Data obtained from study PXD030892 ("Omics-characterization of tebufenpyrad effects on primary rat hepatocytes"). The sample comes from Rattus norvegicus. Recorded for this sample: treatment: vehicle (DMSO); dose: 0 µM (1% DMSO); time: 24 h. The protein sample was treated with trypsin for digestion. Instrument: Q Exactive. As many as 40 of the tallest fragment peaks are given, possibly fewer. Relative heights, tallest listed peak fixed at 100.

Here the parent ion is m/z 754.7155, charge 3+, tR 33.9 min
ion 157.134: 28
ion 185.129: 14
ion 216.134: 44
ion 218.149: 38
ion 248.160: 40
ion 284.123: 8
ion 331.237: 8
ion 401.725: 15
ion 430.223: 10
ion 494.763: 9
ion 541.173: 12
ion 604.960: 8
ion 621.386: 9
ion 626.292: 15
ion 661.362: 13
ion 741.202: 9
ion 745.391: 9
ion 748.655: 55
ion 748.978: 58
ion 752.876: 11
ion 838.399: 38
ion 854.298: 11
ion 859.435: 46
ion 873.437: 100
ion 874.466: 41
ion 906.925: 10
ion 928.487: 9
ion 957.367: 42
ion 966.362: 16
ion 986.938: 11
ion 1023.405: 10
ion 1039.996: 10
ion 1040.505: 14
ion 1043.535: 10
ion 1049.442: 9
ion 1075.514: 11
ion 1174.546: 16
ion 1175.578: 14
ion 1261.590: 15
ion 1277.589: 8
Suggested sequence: IASGRPYNPSMSKPDAWGVTK
Match confidence: probable
Other contenders: nothing close
PTMs: none; Calculated mass: 2261.1263 Da; Precursor error: -0.7 ppm; Share of listed intensity explained: 38%; Backbone bonds with an ion: 9 of 20; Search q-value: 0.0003
Fragment annotation:
| m/z | ion |
|---|---|
| 873.44 | y8 |
| 859.44 | b8 |
| 248.16 | y2 |
| 157.13 | a2 |
| 1174.55 | b11 |
| 1261.59 | b12 |
| 626.29 | PDAWGV internal |
| 185.13 | b2 |
| 661.36 | y6 |
| 1043.54 | b10 |
| 430.22 | b8^2 |
| 745.39 | b7 |
| 284.12 | PDA internal |